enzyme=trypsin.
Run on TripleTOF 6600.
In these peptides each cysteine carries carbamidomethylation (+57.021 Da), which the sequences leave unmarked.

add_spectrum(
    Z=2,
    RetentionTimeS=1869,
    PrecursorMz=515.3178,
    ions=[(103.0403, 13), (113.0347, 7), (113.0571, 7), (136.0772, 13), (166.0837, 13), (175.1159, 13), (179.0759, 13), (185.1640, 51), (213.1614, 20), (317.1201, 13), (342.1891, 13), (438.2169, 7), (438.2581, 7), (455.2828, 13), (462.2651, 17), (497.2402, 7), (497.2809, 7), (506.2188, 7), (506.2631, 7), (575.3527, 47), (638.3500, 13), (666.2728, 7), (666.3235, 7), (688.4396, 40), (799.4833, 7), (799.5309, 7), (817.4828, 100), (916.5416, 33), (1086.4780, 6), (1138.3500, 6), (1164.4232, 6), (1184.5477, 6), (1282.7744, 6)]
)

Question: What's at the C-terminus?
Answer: Arginine, written R.

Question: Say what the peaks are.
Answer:
* 817.4828 = y7
* 185.1640 = a2
* 575.3527 = y5
* 688.4396 = y6
* 916.5416 = y8
* 213.1614 = b2
* 462.2651 = y4
* 175.1159 = y1
* 455.2828 = b4

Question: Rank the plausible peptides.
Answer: IVEILSSLR
Confidence: almost certain, 99%

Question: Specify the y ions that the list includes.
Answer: y1, y4, y5, y6, y7 and y8.

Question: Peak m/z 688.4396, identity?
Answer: The peak at m/z 688.4396 comes from y6, that is, the last 6 residues (ILSSLR), charge 1+.

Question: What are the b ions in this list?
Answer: b2 and b4.

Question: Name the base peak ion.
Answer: The peak at m/z 817.4828 comes from y7, that is, the last 7 residues (EILSSLR), charge 1+.